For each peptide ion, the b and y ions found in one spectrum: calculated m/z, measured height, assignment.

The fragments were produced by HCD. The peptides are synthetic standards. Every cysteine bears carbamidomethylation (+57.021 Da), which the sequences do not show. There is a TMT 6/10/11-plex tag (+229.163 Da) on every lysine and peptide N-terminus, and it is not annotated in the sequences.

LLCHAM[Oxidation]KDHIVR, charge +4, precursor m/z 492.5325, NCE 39
175.119; 0.820 y1+ / 262.669; 0.080 y4++ / 274.187; 0.120 y2+ / 343.254; 0.580 b1+ / 377.218; 0.520 b4++ / 387.271; 0.200 y3+ /
405.567; 0.020 y8+++ / 412.736; 0.260 b5++ / 451.254; 0.080 y9+++ / 456.338; 0.800 b2+ / 481.933; 0.100 b8+++ / 498.811; 0.220 y6++ /
524.330; 0.720 y4+ / 527.620; 0.080 b9+++ / 572.329; 0.080 y7++ / 598.337; 0.040 b11+++ / 607.847; 0.140 y8++ / 616.369; 1.000 b3+ /
639.357; 0.100 y5+ / 676.377; 0.040 y9++ / 753.428; 0.060 b4+

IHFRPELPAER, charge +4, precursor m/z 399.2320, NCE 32
175.119; 0.170 y1+ / 236.629; 0.210 y4++ / 240.660; 0.040 b2++ / 294.183; 0.020 b5+++ / 304.162; 0.090 y2+ / 337.198; 0.210 b6+++ /
343.254; 0.100 b1+ / 374.892; 0.020 b7+++ / 375.199; 0.350 y3+ / 392.245; 0.090 b4++ / 440.771; 0.060 b5++ / 472.251; 0.510 y4+ /
480.313; 0.050 b2+ / 484.270; 0.010 y8++ / 505.293; 1.000 b6++ / 557.804; 0.060 y9++ / 561.835; 0.130 b7++ / 585.336; 0.010 y5+ /
627.382; 0.020 b3+ / 811.431; 0.020 y7+

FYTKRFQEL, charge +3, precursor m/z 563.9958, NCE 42
132.102; 0.451 y1+ / 377.239; 1.000 b1+ / 499.807; 0.859 b4++ / 525.319; 0.056 y6++ / 540.302; 0.549 b2+ / 575.843; 0.070 y7++ /
641.350; 0.169 b3+ / 651.392; 0.310 b6++ / 657.374; 0.253 y8++ / 692.373; 0.127 y5+

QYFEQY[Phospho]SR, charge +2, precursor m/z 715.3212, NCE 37
175.119; 0.570 y1+ / 262.151; 0.150 y2+ / 358.229; 1.000 b1+ / 505.181; 0.120 y3+ / 521.292; 0.610 b2+ / 633.239; 0.310 y4+ /
668.361; 0.530 b3+ / 762.282; 0.100 y5+ / 797.403; 0.610 b4+ / 909.350; 0.350 y6+ / 925.462; 0.440 b5+ / 1072.414; 0.500 y7+ /
1168.491; 0.100 b6+ / 1255.523; 0.240 b7+

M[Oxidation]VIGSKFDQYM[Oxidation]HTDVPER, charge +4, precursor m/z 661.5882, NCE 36
175.119; 0.560 y1+ / 304.162; 0.020 y2+ / 377.206; 0.070 b1+ / 401.214; 0.430 y3+ / 427.212; 0.320 y7++ / 476.274; 0.150 b2+ /
500.283; 1.000 y4+ / 500.729; 0.060 y8++ / 545.838; 0.190 b6++ / 582.261; 0.020 y9++ / 589.358; 0.050 b3+ / 615.310; 0.590 y5+ /
619.373; 0.140 b7++ / 676.886; 0.620 b8++ / 715.357; 0.080 b14+++ / 716.357; 0.880 y6+ / 733.412; 0.050 b5+ / 740.915; 0.590 b9++ /
780.730; 0.030 b16+++ / 822.447; 0.400 b10++ / 853.416; 0.580 y7+ / 895.965; 0.140 b11++ / 1000.452; 0.050 y8+

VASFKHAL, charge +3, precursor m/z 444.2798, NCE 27
132.102; 0.030 y1+ / 203.139; 0.070 y2+ / 340.198; 0.070 y3+ / 349.232; 0.020 y4++ / 487.308; 0.050 b3+ / 496.321; 1.000 b5++ /
501.800; 0.010 y7++ / 564.850; 0.280 b6++ / 600.369; 0.010 b7++ / 634.376; 0.010 b4+ / 697.456; 0.010 y4+

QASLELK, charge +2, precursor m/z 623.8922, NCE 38
358.229; 0.730 b1+ / 376.276; 1.000 y1+ / 429.266; 0.380 b2+ / 489.360; 0.560 y2+ / 516.298; 0.370 b3+ / 618.402; 0.280 y3+ /
629.382; 0.240 b4+ / 731.486; 0.170 y4+ / 758.425; 0.470 b5+ / 818.518; 0.250 y5+ / 871.509; 0.320 b6+ / 889.556; 0.430 y6+

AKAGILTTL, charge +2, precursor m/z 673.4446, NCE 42
132.102; 0.060 y1+ / 233.150; 0.200 y2+ / 301.207; 0.100 b1+ / 334.197; 0.010 y3+ / 393.766; 1.000 b4++ / 450.308; 0.990 b5++ /
506.850; 0.510 b6++ / 557.373; 0.170 b7++ / 607.897; 0.030 b8++ / 658.465; 0.050 b2+ / 729.502; 0.040 b3+ / 786.524; 0.130 b4+ /
899.608; 0.090 b5+ / 1012.692; 0.040 b6+

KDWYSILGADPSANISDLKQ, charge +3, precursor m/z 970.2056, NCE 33
147.076; 0.050 y1+ / 351.731; 0.140 b2++ / 444.771; 0.030 b3++ / 504.334; 0.100 y2+ / 526.302; 0.080 b4++ / 569.818; 0.300 b5++ /
587.428; 0.030 b1+ / 626.361; 0.380 b6++ / 651.367; 0.130 y10++ / 682.903; 0.340 b7++ / 702.455; 0.050 b2+ / 708.880; 0.020 y11++ /
711.413; 0.260 b8++ / 732.445; 0.080 y4+ / 746.932; 0.170 b9++ / 804.445; 1.000 b10++ / 819.477; 0.350 y5+ / 829.452; 0.020 y14++ /
852.972; 0.010 b11++ / 888.534; 0.020 b3+ / 896.488; 0.060 b12++ / 932.006; 0.030 b13++ / 932.561; 0.090 y6+ / 989.028; 0.070 b14++ /
1045.570; 0.030 b15++ / 1046.604; 0.140 y7+ / 1051.598; 0.030 b4+ / 1117.641; 0.050 y8+ / 1138.630; 0.060 b5+ / 1146.599; 0.020 b17++ /
1204.673; 0.050 y9+ / 1251.714; 0.060 b6+ / 1301.726; 0.270 y10+ / 1364.798; 0.040 b7+ / 1416.753; 0.040 y11+ / 1421.819; 0.020 b8+ /
1492.856; 0.020 b9+ / 1544.812; 0.050 y13+ / 1607.883; 0.060 b10+